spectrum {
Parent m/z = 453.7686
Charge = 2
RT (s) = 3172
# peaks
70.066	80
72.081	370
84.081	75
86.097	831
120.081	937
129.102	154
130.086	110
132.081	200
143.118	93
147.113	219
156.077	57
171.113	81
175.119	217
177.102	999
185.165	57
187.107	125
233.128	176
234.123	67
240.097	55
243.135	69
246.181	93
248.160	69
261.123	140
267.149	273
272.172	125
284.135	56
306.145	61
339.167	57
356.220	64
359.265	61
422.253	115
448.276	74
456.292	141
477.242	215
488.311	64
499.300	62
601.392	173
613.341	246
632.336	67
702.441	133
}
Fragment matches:
72.081: Imm-V
84.081: Imm-K-NH3
86.097: Imm-L/I
120.081: Imm-F
129.102: y1-H2O
130.086: y1-NH3
147.113: y1
177.102: a1
243.135: internal-LE
246.181: y2
306.145: b2
356.220: internal-LEL
359.265: y3
488.311: y4
601.392: y5
702.441: y6
Rank 1: (+57.02)-FTLELVK [85%]; alternatively another sequence or form [15%]
Elemental formula: C43H71N9O12
Precursor error: +0.5 ppm
Matched intensity: 61%
Bond coverage: 6 of 6
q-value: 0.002
Taxon: Psylliodes chrysocephalus
Order not shown by the fragments: none

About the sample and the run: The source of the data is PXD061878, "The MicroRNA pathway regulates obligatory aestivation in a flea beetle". Source species: Psylliodes chrysocephalus. Sample conditions: material: whole body, adult females (pool of 4). enzyme=trypsin. Spectra were recorded on Q Exactive using HCD fragmentation.